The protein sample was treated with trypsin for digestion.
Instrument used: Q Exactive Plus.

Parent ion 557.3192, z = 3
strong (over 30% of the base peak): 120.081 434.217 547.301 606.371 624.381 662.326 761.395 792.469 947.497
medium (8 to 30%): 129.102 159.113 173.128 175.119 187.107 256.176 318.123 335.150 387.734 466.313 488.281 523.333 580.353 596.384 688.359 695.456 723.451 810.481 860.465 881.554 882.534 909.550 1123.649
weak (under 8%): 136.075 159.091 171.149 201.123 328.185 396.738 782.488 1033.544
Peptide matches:
#1 RVPIGTVSVVDLVC(cam)R, probability 0.99
Modifications: carbamidomethylation on C14
Calculated monoisotopic mass: 1668.9345 Da
Precursor mass error: +0.8 ppm
Intensity explained: 91%
Bond coverage: 12 of 14
Neutral mass: 1668.936 Da
Peptide ends: one end was not made by the enzyme
Ion assignments: 175.119 [y1], 335.150 [y2], 434.217 [y3], 547.301 [y4], 662.326 [y5], 761.395 [y6], 860.465 [y7], 947.497 [y8], 256.176 [b2], 466.313 [b4], 523.333 [b5], 624.381 [b6], 723.451 [b7], 810.481 [b8], 909.550 [b9], 1123.649 [b11], 318.123 [y2-NH3], 120.081 [b2-NH3++], 606.371 [b6-H2O], 792.469 [b8-H2O], 396.738 [b8-H2O++], 596.384 [a6], 695.456 [a7], 782.488 [a8], 881.554 [a9], 159.113 [internal VS-CO], 173.128 [internal TV-CO], 187.107 [internal VS], 201.123 [internal TV], 328.185 [internal VDL]